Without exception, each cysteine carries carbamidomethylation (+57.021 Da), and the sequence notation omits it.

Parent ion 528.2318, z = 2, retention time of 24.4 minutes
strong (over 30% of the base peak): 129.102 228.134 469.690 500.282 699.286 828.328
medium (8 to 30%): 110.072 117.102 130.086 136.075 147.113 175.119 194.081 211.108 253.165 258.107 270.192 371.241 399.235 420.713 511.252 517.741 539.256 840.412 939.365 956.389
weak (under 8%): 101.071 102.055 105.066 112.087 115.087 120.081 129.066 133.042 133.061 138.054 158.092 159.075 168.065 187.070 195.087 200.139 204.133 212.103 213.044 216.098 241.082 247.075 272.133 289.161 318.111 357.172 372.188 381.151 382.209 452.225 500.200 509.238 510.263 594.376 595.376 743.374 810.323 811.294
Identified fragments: 101.071 imm. Q | 102.055 imm. E | 112.087 imm. R-NH3 | 133.042 imm. C(cam) | 136.075 imm. Y | 158.092 y(1)-NH3 | 175.119 y(1) | 200.139 a(2) | 211.108 b(2)-NH3 | 228.134 b(2) | 258.107 int QE | 272.133 y(2)-NH3 | 289.161 y(2) | 357.172 b(3) | 452.225 y(3) | 469.690 y(7)-H2O(2+) | 539.256 y(4) | 699.286 y(5) | 810.323 y(6)-H2O | 811.294 y(6)-NH3 | 828.328 y(6) | 939.365 y(7)-NH3 | 956.389 y(7)
Leading candidate: VQECSYNR (prob. 0.99)
Modified residues: only the fixed ones
Molecular formula: C42H66N14O16S
Monoisotopic mass: 1054.4502 Da
Precursor mass error: -1.1 ppm
Matched intensity: 47%
Bond coverage: 7 of 7
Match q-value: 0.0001
Source protein: Plakophilin-4 (Pkp4, Q68FH0)
Neutral mass: 1054.449 Da

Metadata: The sample was taken from Mus musculus. Experimental condition: genotype: wild type; material: lung; extract: integral membrane fraction (carbonate-extracted); time: adult. Digestion was done with trypsin.